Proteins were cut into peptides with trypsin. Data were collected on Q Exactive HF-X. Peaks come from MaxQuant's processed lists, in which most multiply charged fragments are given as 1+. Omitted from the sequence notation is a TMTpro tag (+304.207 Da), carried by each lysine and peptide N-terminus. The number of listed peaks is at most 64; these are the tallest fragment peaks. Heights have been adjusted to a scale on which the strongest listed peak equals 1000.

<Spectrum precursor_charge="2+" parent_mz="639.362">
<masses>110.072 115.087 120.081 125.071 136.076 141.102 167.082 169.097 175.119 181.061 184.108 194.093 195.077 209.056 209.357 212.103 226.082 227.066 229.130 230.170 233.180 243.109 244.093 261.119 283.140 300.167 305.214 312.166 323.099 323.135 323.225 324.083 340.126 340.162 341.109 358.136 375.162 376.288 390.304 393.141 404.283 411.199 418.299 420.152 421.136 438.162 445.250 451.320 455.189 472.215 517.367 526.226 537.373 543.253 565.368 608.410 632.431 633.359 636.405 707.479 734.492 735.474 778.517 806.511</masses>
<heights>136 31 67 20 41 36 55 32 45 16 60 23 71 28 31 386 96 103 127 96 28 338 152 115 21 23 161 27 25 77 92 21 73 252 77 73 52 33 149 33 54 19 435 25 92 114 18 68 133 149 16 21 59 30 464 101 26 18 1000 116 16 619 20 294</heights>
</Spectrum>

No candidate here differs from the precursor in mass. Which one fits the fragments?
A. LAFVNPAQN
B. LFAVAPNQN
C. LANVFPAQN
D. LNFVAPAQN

B, peptide LFAVAPNQN. Matches among the b and y ions: 5 for A, 9 for B, 2 for C and 2 for D.

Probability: 0.99
What each peak is:
- 120.08: imm(F)
- 141.10: internal AP-CO
- 169.10: internal AP
- 184.11: internal PN-CO
- 212.10: internal PN
- 243.11: y(2)-H2O
- 244.09: y(2)-NH3
- 261.12: y(2)
- 283.14: internal APN
- 305.21: cleaved tag
- 340.16: internal PNQ
- 358.14: y(3)-NH3
- 375.16: y(3)
- 390.30: a(1)
- 411.20: internal APNQ
- 418.30: b(1)
- 455.19: y(4)-NH3
- 472.22: y(4)
- 526.23: y(5)-NH3
- 537.37: a(2)
- 543.25: y(5)
- 565.37: b(2)
- 608.41: a(3)
- 636.41: b(3)
- 707.48: a(4)
- 735.47: b(4)
- 778.52: a(5)
- 806.51: b(5)